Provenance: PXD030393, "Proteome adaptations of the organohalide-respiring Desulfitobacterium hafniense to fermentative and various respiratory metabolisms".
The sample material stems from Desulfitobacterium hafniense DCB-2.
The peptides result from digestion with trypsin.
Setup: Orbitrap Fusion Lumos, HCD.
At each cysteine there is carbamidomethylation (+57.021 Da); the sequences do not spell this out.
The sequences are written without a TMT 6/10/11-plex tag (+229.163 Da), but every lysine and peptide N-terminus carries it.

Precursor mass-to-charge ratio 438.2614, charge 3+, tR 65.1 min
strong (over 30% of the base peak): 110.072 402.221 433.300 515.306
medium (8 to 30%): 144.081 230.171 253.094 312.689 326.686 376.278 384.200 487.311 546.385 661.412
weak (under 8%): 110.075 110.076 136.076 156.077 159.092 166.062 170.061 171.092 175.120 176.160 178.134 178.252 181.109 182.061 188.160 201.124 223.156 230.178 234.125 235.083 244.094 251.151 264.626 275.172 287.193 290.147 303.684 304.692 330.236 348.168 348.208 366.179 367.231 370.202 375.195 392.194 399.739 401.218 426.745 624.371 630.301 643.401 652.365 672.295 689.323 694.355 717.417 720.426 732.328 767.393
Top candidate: GDIHDLGK
Posterior probability: 0.45
Not ruled out: GDLHDIGK 0.25; GDIHDIGK 0.25
Neutral mass: 1311.762 Da
Fragment matches, assuming the first: imm. H at 110.072, internal-IH-CO at 223.156, tag ion at 230.171, internal-IH at 251.151, internal-HD at 253.094, b(1)+ at 287.193, b(4)++ at 326.686, internal-DIH at 366.179, b(5)-H2O++ at 375.195, y(1)+ at 376.278, b(5)++ at 384.200, y(5)++ at 399.739, b(2)+ at 402.221, y(2)+ at 433.300, a(3)+ at 487.311, b(3)+ at 515.306, y(3)+ at 546.385, a(4)+ at 624.371, y(4)-H2O+ at 643.401, b(4)+ at 652.365, y(4)+ at 661.412, b(5)+ at 767.393